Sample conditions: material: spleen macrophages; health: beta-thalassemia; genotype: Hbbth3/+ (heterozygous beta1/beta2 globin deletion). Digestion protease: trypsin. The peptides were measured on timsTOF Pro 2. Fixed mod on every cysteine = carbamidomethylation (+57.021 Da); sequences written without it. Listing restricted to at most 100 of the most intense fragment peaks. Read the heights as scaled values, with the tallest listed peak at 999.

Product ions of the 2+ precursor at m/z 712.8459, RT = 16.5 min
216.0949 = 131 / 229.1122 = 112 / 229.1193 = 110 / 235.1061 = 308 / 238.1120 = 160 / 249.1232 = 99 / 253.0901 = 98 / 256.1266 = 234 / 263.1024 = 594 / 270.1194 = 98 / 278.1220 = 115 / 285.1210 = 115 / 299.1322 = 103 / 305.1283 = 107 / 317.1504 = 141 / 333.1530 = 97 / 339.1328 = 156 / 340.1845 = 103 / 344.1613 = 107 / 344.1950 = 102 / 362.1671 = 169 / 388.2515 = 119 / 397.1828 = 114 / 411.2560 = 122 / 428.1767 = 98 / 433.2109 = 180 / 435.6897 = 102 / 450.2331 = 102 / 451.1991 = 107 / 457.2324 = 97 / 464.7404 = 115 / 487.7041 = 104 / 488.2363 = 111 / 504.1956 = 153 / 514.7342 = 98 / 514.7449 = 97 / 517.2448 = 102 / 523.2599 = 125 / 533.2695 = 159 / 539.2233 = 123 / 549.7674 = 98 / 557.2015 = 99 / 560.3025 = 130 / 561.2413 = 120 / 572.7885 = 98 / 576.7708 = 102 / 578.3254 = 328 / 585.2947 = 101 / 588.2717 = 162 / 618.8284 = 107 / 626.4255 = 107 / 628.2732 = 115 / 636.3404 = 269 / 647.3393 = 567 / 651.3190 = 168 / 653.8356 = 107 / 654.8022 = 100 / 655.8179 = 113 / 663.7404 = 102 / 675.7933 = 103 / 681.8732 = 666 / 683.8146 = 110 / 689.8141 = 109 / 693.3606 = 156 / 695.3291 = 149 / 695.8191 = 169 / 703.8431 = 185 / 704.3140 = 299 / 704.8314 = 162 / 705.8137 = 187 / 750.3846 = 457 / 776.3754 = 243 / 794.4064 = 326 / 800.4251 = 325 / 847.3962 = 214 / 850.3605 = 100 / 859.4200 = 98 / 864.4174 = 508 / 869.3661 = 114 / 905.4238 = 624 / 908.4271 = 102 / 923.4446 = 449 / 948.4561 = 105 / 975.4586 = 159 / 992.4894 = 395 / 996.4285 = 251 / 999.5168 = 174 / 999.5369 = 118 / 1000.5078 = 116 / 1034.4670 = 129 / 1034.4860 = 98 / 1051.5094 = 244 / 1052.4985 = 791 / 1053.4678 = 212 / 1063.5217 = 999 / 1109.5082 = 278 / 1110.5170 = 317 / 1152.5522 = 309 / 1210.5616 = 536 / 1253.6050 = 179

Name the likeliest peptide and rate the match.
DFVAQNNTM[+15.9949]QIK - very high

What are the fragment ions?
y9 = 1063.5217, b2 = 263.1024, y7 = 864.4174, y6 = 750.3846, y8 = 992.4894, y7-CH4SO = 800.4251, a2 = 235.1061, y5 = 636.3404, y7-NH3 = 847.3962, precursor-H2O++ = 703.8431, b4 = 433.2109, y9-CH4SO = 999.5168, b3 = 362.1671, y8-NH3 = 975.4586, y9-H2O++ = 523.2599, y3 = 388.2515, y8-NH3++ = 488.2363, b3-H2O = 344.1613, y10-H2O++ = 572.7885
Probably co-isolated: TNTGFEESDGGALK (2+), giving y6 = 560.3025, y7 = 647.3393, y8 = 776.3754, y9 = 905.4238, y11 = 1109.5082, y12 = 1210.5616